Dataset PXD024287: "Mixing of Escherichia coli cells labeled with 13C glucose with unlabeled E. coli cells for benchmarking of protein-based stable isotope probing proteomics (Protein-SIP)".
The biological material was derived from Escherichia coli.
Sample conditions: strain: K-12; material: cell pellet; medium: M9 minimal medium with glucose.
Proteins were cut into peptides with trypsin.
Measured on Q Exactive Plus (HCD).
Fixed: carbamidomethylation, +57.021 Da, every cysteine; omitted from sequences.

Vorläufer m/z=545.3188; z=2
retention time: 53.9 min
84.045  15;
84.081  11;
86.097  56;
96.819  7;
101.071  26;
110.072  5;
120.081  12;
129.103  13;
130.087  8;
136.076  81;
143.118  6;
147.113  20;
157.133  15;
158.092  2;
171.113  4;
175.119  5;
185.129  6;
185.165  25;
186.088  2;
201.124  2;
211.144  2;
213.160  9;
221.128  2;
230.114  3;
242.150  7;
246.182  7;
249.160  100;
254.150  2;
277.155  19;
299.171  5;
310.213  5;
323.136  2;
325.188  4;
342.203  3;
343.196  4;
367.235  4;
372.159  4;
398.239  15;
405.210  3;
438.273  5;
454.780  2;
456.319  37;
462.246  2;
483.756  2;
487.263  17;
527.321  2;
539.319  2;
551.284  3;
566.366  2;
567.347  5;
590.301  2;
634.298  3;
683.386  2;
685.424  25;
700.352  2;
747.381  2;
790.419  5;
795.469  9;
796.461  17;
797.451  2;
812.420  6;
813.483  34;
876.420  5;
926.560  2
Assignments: [(147.11, "y1 +K"), (246.18, "y2 +V"), (456.32, "y4 +PL"), (685.42, "y6 +TQ"), (813.48, "y7 +Q"), (926.56, "y8 +L"), (277.16, "b2 +YL"), (405.21, "b3 +Q"), (129.10, "y1-H2O"), (130.09, "y1-NH3"), (567.35, "y5-NH3"), (795.47, "y7-H2O"), (796.46, "y7-NH3"), (398.24, "y7-H2O++"), (454.78, "y8-H2O++"), (249.16, "a2"), (185.17, "internal LV-CO"), (211.14, "internal PL"), (213.16, "internal LV"), (230.11, "internal QT"), (242.15, "internal LQ"), (310.21, "internal PLV"), (325.19, "internal LQT-H2O"), (343.20, "internal LQT"), (438.27, "internal QPLV"), (84.05, "imm Q-NH3"), (84.08, "imm K-NH3"), (86.10, "imm L/I"), (101.07, "imm Q"), (136.08, "imm Y")]
Hits:
1) YLQTQPLVK (prob. 0.99)
Monoisotopic mass: 1088.6230 Da
Bonds covered: 6 of 8
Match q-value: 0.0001
Protein match: Cystathionine gamma-synthase (metB, P00935)
Precursor neutral mass: 1088.623 Da
Residues whose order the peaks leave open: T4-Q5, P6-L7
Looks chimeric with: VAQSLQTWR/2 at m/z 544.79, with b2 171.11, y1 175.12, b3 299.17, y3 462.25, y4 590.30, y6 790.42